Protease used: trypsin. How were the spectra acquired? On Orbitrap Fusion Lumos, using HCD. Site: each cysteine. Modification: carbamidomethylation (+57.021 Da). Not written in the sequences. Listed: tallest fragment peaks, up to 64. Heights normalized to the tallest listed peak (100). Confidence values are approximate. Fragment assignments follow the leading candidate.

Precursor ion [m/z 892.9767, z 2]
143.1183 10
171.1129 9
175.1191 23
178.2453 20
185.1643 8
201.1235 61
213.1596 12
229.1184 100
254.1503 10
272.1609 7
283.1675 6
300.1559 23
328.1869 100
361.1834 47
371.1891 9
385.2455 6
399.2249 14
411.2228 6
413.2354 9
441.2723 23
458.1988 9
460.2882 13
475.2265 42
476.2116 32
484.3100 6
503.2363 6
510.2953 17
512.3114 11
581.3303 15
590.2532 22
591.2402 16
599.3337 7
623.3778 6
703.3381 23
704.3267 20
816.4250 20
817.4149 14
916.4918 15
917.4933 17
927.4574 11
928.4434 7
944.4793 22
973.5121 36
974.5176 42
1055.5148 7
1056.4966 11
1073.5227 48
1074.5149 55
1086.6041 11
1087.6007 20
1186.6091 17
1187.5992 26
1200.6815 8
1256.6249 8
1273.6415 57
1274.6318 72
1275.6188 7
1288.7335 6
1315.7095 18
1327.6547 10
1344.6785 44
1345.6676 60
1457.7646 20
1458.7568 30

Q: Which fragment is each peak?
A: [(175.12, "y1"), (361.18, "y3"), (475.23, "y4"), (590.25, "y5"), (703.34, "y6"), (816.43, "y7"), (944.48, "y8"), (1073.52, "y9"), (1186.61, "y10"), (1273.64, "y11"), (1344.68, "y12"), (1457.76, "y13"), (229.12, "b2"), (328.19, "b3"), (441.27, "b4"), (512.31, "b5"), (458.20, "y4-NH3"), (927.46, "y8-NH3"), (1055.51, "y9-H2O"), (1056.50, "y9-NH3"), (1327.65, "y12-NH3"), (581.33, "b6-H2O"), (201.12, "a2"), (484.31, "a5"), (185.16, "int LV-CO"), (213.16, "int LV"), (254.15, "int LAS-H2O"), (272.16, "int LAS"), (385.25, "int LASI"), (1458.76, "y13 isotope")]

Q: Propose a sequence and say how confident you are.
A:
1. DLVLASIEQLLDNGER (99%)
Probably co-isolated: GLEAVDLLGPLMDAITR [z=2] - b2 171.11, b3 300.16, y4 460.29, y8 916.49, y9 973.51, y10 1086.60